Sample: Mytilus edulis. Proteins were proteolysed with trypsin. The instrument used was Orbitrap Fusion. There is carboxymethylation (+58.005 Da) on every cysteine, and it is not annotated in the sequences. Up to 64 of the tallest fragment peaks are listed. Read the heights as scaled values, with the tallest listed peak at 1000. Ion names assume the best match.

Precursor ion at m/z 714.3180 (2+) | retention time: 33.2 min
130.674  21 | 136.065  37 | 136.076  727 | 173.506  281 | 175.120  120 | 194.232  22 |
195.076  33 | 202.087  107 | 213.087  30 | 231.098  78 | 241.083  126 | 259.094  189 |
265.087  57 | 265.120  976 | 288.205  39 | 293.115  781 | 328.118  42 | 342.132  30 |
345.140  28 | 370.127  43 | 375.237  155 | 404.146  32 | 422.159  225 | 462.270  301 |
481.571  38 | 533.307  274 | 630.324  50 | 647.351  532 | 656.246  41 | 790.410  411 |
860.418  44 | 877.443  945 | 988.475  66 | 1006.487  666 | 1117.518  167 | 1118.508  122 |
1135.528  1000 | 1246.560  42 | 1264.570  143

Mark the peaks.
  1135.528 y10
  265.120 a2
  877.443 y8
  293.115 b2
  136.076 Imm-Y
  1006.487 y9
  647.351 y6
  790.410 y7
  462.270 y4
  533.307 y5
  422.159 b3
  259.094 int EE
  1117.518 y10-H2O
  375.237 y3
  1264.570 y11
  241.083 int EE-H2O
  1118.508 y10-NH3
  175.120 y1
  231.098 int SE[Methyl]
  988.475 y9-H2O
  630.324 y6-NH3
  860.418 y8-NH3
  1246.560 y11-H2O
  288.205 y2
  404.146 b3-H2O
  213.087 int SE[Methyl]-H2O
  345.140 int SE[Methyl]N

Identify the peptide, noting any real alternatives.
  YEEESE[Methyl]NASSLR (90%)

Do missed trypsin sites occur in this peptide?
Count: 0.

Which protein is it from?
Paramyosin (MEDL_24660, A0A8S3RM96), residues 273 to 284.

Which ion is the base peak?
m/z 1135.528 is y10: the last 10 residues (EESENASSLR), charge 1+.

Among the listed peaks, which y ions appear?
y1, y2, y3, y4, y5, y6, y7, y8, y9, y10 and y11.